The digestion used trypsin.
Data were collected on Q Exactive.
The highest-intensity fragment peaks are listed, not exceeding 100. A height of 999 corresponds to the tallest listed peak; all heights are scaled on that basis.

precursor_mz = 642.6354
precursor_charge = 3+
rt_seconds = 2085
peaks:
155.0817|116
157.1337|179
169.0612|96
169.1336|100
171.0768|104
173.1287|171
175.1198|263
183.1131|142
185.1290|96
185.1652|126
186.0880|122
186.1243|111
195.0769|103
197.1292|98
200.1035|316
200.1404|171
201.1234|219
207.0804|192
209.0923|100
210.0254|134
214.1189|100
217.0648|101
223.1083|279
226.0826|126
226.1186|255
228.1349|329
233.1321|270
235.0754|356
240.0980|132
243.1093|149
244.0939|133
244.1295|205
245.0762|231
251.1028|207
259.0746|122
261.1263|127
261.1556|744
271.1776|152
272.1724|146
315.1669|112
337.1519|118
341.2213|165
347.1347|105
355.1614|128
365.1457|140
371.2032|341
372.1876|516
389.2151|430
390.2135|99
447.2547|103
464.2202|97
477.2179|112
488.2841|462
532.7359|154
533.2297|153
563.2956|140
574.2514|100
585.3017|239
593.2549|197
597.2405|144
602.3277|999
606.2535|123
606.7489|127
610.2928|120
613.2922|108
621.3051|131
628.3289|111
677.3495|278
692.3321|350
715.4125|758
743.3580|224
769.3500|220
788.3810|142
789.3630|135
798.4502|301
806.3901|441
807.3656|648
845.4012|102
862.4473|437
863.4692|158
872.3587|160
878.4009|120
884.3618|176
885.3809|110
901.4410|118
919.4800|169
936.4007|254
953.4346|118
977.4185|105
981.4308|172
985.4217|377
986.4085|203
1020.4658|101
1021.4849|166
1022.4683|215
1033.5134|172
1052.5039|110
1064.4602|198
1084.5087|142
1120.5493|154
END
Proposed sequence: M(+15.99)STKEVDEQM(+15.99)LNVQNK
How sure: 75%
Alternative assignments: M(+15.99)STKEVDEQM(+15.99)INVQNK, probability 20%
The sequence fits with Ile and with Leu.
Precursor neutral mass: 1924.884 Da
Identified fragments under the best match:
- b2-CH4SO, 171.0768
- a2, 207.0804
- b2-H2O, 217.0648
- b2, 235.0754
- y2-NH3, 244.1295
- y2, 261.1556
- y3-H2O, 371.2032
- y3-NH3, 372.1876
- y3, 389.2151
- b4, 464.2202
- y4, 488.2841
- b9^2, 532.7359
- y5-NH3, 585.3017
- b10-H2O^2, 597.2405
- y5, 602.3277
- b10^2, 606.2535
- precursor-CH4SO^3, 621.3051
- b6-CH4SO, 628.3289
- b6, 692.3321
- y6, 715.4125
- b7-CH4SO, 743.3580
- b13^2, 769.3500
- y7-CH4SO, 798.4502
- b7, 807.3656
- y7, 862.4473
- b8, 936.4007
- b9, 1064.4602